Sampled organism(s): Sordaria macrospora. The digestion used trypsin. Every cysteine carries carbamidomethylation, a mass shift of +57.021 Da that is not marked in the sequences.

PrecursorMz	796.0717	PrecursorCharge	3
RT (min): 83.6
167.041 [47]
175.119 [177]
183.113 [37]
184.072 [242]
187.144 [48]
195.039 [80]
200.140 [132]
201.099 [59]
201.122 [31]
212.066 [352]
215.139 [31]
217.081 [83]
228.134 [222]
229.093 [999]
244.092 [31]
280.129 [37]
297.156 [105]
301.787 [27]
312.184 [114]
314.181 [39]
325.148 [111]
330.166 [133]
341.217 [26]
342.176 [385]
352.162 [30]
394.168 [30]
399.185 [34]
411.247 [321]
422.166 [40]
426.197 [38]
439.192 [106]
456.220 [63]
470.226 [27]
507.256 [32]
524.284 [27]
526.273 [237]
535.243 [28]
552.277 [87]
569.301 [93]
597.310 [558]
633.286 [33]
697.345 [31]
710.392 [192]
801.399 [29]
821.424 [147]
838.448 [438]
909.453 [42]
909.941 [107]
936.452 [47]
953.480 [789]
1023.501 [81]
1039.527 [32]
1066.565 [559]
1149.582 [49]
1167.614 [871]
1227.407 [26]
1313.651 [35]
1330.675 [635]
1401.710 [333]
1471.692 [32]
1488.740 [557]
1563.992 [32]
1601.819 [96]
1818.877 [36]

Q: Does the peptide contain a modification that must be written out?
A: None to report.

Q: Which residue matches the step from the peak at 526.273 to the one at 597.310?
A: The peaks are 71.037 apart, matching alanine (A) with residue mass 71.037.

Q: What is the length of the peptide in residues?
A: The peptide has 21 residues.

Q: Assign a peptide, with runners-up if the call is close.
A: NNINLSELSAYTLDQIADVHR
Match probability: 99%
Lower-ranked matches: none

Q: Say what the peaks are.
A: 175.119 is y1; 183.113 is LS-H2O internal; 187.144 is TL-CO internal; 200.140 is NI-CO internal; 201.099 is a2; 201.122 is LS internal; 212.066 is b2-NH3; 215.139 is TL internal; 217.081 is SE internal; 228.134 is NI internal; 229.093 is b2; 244.092 is DQ internal; 314.181 is a3; 325.148 is b3-NH3; 330.166 is LSE internal; 341.217 is INL internal; 342.176 is b3; 352.162 is DVH internal; 411.247 is y3; 439.192 is b4-NH3; 456.220 is b4; 526.273 is y4; 552.277 is b5-NH3; 569.301 is b5; 597.310 is y5; 710.392 is y6; 821.424 is y7-NH3; 838.448 is y7; 909.453 is y16^2; 936.452 is y8-NH3; 953.480 is y8; 1066.565 is y9; 1167.614 is y10; 1313.651 is y11-NH3; 1330.675 is y11; 1401.710 is y12; 1488.740 is y13; 1601.819 is y14